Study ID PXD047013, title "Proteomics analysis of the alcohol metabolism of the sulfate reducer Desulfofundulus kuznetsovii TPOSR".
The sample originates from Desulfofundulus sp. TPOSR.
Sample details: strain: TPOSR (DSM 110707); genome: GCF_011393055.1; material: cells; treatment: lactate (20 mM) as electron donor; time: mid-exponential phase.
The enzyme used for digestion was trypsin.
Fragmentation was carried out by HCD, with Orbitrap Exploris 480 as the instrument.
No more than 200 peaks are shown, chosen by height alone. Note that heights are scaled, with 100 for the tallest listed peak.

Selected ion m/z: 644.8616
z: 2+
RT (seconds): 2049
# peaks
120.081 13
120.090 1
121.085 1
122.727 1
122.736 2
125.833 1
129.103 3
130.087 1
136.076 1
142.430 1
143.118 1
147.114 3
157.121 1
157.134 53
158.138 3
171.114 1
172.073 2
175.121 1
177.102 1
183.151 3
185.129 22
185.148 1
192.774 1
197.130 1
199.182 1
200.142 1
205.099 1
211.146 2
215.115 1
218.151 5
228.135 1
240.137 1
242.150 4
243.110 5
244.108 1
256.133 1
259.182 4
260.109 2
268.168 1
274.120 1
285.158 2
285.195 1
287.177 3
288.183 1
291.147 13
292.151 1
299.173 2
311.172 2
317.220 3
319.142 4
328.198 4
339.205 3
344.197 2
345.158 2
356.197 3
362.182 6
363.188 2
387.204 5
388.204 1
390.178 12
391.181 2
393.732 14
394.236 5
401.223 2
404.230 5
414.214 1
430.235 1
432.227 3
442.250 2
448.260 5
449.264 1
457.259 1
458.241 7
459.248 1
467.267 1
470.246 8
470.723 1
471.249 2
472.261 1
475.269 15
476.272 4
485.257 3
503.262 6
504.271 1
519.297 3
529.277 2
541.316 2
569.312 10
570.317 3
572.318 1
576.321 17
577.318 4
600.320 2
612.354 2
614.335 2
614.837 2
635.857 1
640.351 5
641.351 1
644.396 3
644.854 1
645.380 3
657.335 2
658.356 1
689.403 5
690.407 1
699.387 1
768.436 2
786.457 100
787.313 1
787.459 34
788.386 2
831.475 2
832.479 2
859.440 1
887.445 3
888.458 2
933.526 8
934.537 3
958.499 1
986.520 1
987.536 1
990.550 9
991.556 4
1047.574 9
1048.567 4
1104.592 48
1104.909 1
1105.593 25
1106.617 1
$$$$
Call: ALGGGFPIGAMVAK - 0.99
Chemical formula: C59H97N15O15S
Calculated mass: 1287.7009 Da
Neutral mass: 1287.709 Da
Fragment annotation: [(120.081, "imm F"), (121.085, "imm F M+1"), (129.103, "y1-H2O"), (130.087, "y1-NH3"), (143.118, "int LG-CO"), (147.114, "y1"), (157.134, "a2"), (158.138, "a2 M+1"), (171.114, "int LG"), (172.073, "int GGG"), (177.102, "int GF-CO"), (183.151, "int PI-CO"), (185.129, "b2"), (200.142, "y2-H2O"), (205.099, "int GF"), (211.146, "int PI"), (218.151, "y2"), (228.135, "int LGG"), (242.150, "b3"), (260.109, "int GAM"), (268.168, "int PIG"), (285.158, "int LGGG"), (299.173, "b4"), (317.220, "y3"), (319.142, "int GGGF"), (328.198, "a5"), (339.205, "int PIGA"), (356.197, "b5"), (393.732, "y8++"), (394.236, "y8++ M+1"), (448.260, "y4"), (449.264, "y4 M+1"), (467.267, "y9++"), (470.246, "int PIGAM"), (471.249, "int PIGAM M+1"), (475.269, "a6"), (476.272, "a6 M+1"), (485.257, "b6-H2O"), (503.262, "b6"), (519.297, "y5"), (569.312, "int PIGAMV"), (570.317, "int PIGAMV M+1"), (572.318, "a7"), (576.321, "y6"), (600.320, "b7"), (635.857, "precursor-H2O++"), (689.403, "y7"), (690.407, "y7 M+1"), (786.457, "y8"), (787.459, "y8 M+1"), (933.526, "y9"), (934.537, "y9 M+1"), (990.550, "y10"), (991.556, "y10 M+1"), (1047.574, "y11"), (1104.592, "y12"), (1105.593, "y12 M+1")]